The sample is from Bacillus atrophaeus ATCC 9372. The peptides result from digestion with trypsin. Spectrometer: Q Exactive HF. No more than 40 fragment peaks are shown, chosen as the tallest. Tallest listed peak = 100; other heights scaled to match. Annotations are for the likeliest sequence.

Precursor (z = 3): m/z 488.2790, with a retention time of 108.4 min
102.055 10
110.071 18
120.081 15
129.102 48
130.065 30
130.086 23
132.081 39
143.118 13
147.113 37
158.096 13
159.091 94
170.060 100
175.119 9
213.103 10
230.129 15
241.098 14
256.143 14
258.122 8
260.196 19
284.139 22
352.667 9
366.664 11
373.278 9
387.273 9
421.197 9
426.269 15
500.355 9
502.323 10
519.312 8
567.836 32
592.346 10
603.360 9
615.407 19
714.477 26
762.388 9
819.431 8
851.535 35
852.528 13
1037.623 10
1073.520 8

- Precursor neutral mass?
  Take the m/z, subtract 1.00728, multiply what remains by 3, and you get 1461.815 Da.

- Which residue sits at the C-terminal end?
  Lysine (K).

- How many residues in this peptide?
  12 residues long.

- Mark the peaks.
  * 147.113 = y1
* 260.196 = y2
* 373.278 = y3
* 502.323 = y4
* 615.407 = y5
* 714.477 = y6
* 851.535 = y7
* 426.269 = y7^2+
* 1037.623 = y8
* 519.312 = y8^2+
* 567.836 = y9^2+
* 603.360 = y10^2+
* 258.122 = b2
* 129.102 = y1-18
* 130.086 = y1-17
* 230.129 = a2
* 256.143 = PW-28 internal
* 284.139 = PW internal
* 421.197 = PWH internal
* 762.388 = PWHVIE internal
* 102.055 = imm(E)
* 110.071 = imm(H)
* 159.091 = imm(W)

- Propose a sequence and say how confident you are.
  WAAPWHVIEIIK (confidence 99%)